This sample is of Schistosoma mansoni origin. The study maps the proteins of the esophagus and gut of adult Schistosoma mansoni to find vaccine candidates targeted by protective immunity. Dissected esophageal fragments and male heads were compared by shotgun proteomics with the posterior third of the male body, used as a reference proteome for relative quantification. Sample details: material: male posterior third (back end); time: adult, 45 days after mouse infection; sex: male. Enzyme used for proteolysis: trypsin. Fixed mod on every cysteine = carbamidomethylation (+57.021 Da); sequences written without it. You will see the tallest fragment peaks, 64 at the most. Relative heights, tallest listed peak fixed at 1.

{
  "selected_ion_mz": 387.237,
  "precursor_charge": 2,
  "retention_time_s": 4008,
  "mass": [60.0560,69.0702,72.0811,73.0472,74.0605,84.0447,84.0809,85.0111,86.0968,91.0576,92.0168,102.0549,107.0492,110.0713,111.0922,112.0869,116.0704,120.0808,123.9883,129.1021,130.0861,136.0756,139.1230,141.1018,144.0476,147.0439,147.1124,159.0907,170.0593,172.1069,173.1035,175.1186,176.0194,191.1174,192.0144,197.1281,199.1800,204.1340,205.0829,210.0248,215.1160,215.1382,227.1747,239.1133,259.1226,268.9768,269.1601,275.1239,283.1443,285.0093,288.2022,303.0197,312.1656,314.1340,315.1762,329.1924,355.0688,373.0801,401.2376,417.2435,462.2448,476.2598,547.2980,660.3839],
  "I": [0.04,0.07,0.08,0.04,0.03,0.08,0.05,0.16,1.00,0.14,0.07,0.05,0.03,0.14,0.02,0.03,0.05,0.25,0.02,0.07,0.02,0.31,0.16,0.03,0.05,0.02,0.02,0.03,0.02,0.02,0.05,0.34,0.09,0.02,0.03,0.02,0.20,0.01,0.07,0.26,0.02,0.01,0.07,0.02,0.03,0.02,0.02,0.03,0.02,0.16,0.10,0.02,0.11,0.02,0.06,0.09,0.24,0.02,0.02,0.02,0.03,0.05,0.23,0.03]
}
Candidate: LLAFPGR
Confidence: secure, 99%
Mods: none
Formula: C37H60N10O8
Theoretical neutral mass: 772.4596 Da
Backbone bonds with an ion: 5 of 6
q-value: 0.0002
Protein: DUF5736 domain-containing protein (A0A3Q0KQF3)
Location: 338-344
Species: Schistosoma mansoni
Labelled peaks: 86.0968 imm(L/I), 112.0869 imm(R-NH3), 120.0808 imm(F), 175.1186 y1, 199.1800 a2, 215.1160 y2-NH3, 227.1747 b2, 312.1656 y3-NH3, 329.1924 y3, 476.2598 y4, 547.2980 y5, 660.3839 y6